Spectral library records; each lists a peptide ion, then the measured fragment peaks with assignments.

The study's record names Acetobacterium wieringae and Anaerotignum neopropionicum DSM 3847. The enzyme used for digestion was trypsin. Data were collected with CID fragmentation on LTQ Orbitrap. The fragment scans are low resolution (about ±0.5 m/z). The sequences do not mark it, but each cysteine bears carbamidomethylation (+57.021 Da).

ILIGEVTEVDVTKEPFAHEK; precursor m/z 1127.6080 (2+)
* 710.44,15 [y6-H2O]
* 728.43,100 [y6]
* 729.40,20 [y6 M+1]
* 839.46,41 [y7-H2O]
* 840.56,18 [y7-H2O M+1]
* 855.35,24 [b8]
* 857.54,23 [y7]
* 865.24,22 [y15 2+]
* 954.34,17 [b9]
* 957.74,17
* 958.53,25
* 985.61,30 [y8]
* 990.14,22 [b18 2+]
* 1014.61,36 [y18 2+]
* 1054.56,54 [b19 2+]
* 1055.27,29
* 1063.78,54
* 1069.40,24 [b10 or y9-NH3]
* 1070.46,13
* 1086.48,70 [y9]
* 1087.49,28 [y9 M+1]
* 1109.67,16
* 1110.34,15
* 1118.64,16 [p-H2O 2+]
* 1185.71,57 [y10]
* 1186.75,18 [y10 M+1]
* 1300.59,77 [y11]
* 1301.69,36 [y11 M+1]
* 1399.78,53 [y12]
* 1400.63,24 [y12 M+1]
* 1508.44,15
* 1509.17,17
* 1526.67,68 [b14]
* 1527.72,40 [b14 M+1]
* 1528.80,28
* 1629.80,59 [y14]
* 1630.86,24 [y14 M+1]
* 1728.92,14 [y15]
* 1841.52,17
* 1842.56,16
Probability: 99%

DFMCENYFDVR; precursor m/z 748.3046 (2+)
* 274.32,13 [y2]
* 374.24,9
* 389.38,11 [y3]
* 489.19,7
* 503.30,6
* 536.29,24 [y4 or b4-H2O]
* 608.59,8
* 617.43,45 [y9 2+]
* 618.39,6
* 631.36,17
* 683.12,8 [b5]
* 699.22,11 [y5]
* 707.68,6
* 716.16,100
* 730.69,18
* 738.42,7
* 739.33,12 [p-H2O 2+]
* 813.45,21 [y6]
* 859.53,8
* 864.25,6
* 872.50,7
* 873.49,7
* 942.49,20 [y7]
* 943.41,6
* 960.18,15 [b7]
* 1006.45,17
* 1007.60,7
* 1019.68,11
* 1020.65,10
* 1090.14,9
* 1102.56,37 [y8]
* 1107.23,11 [b8]
* 1121.57,17
* 1122.68,9
* 1220.66,8
* 1222.48,8 [b9]
* 1234.56,8
* 1235.60,6
* 1277.55,7
* 1321.30,11 [b10]
Probability: 99%

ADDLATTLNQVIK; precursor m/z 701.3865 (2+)
* 415.13,6 [b4]
* 486.19,15 [b5]
* 487.51,6
* 528.65,13
* 569.23,9 [b6-H2O]
* 586.28,6
* 587.28,34 [b6]
* 601.39,25 [y5]
* 622.40,11
* 644.25,6
* 670.26,15 [b7-H2O]
* 680.01,7
* 680.75,9
* 682.32,6
* 683.49,37
* 686.39,11
* 688.32,10 [b7]
* 689.03,6
* 691.66,100
* 692.43,38
* 714.49,14 [y6]
* 765.03,7
* 783.51,8 [b8-H2O]
* 801.21,15
* 815.47,22 [y7]
* 866.87,10
* 886.25,6
* 908.13,13
* 909.67,8
* 916.53,43 [y8]
* 936.66,20
* 987.43,25 [y9]
* 1072.40,7
* 1142.40,14 [b11]
* 1172.53,9
* 1173.45,14
* 1237.26,12
* 1253.15,7
* 1254.88,7
* 1255.61,26 [b12]
Probability: 99%

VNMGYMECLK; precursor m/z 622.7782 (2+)
* 214.21,14 [b2]
* 384.97,6
* 402.29,5
* 410.44,6
* 420.22,9 [y3]
* 473.55,6
* 516.22,12 [y8 2+]
* 520.38,5
* 531.79,4
* 537.49,6
* 540.49,13
* 544.61,5
* 548.03,22
* 549.36,19 [y4]
* 561.50,8
* 565.26,8 [b5]
* 573.30,12 [y9 2+]
* 601.43,5
* 604.34,8
* 605.41,19
* 612.72,5
* 613.72,53 [p-H2O 2+]
* 614.55,13
* 615.56,6
* 679.35,11 [b6-NH3]
* 680.45,70 [y5]
* 696.33,6 [b6]
* 808.21,5 [b7-NH3]
* 825.13,4
* 843.39,43 [y6]
* 853.65,6
* 900.30,100 [y7]
* 968.35,6 [b8-NH3]
* 985.12,6
* 1030.70,10
* 1031.42,79 [y8]
* 1081.25,10 [b9-NH3]
* 1098.32,8 [b9]
* 1145.56,7 [y9]
* 1156.64,6
Probability: 99%

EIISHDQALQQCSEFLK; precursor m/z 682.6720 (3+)
* 421.22,33
* 438.72,15 [b8-H2O 2+]
* 447.16,13
* 456.45,24 [y7 2+]
* 495.25,38 [b9-H2O 2+]
* 504.12,25
* 511.47,29 [y8-H2O 2+]
* 520.22,38 [y8 2+]
* 536.49,13
* 559.46,28 [b10-H2O 2+]
* 568.42,38 [b10 2+]
* 577.06,28 [y9 2+]
* 623.39,44 [y5]
* 624.25,15 [y5 M+1]
* 632.46,28 [b11 2+]
* 665.46,38
* 671.05,68
* 673.23,16
* 674.19,19
* 703.26,18
* 783.40,55 [y6]
* 784.44,13 [y6 M+1]
* 802.48,15 [y13 2+]
* 805.37,18 [b7-H2O]
* 820.37,13 [b14 2+]
* 876.40,100
* 877.42,25
* 884.81,26
* 893.72,23
* 894.40,36 [b8 or b15 2+]
* 902.66,40 [y15 2+]
* 911.38,91 [y7]
* 912.53,28 [y7 M+1]
* 941.54,58 [b16-H2O 2+]
* 950.62,77 [b16 2+]
* 989.43,36
* 1007.45,23 [b9]
* 1039.51,60 [y8]
* 1040.51,19 [y8 M+1]
* 1117.55,16 [b10-H2O]
Probability: 99%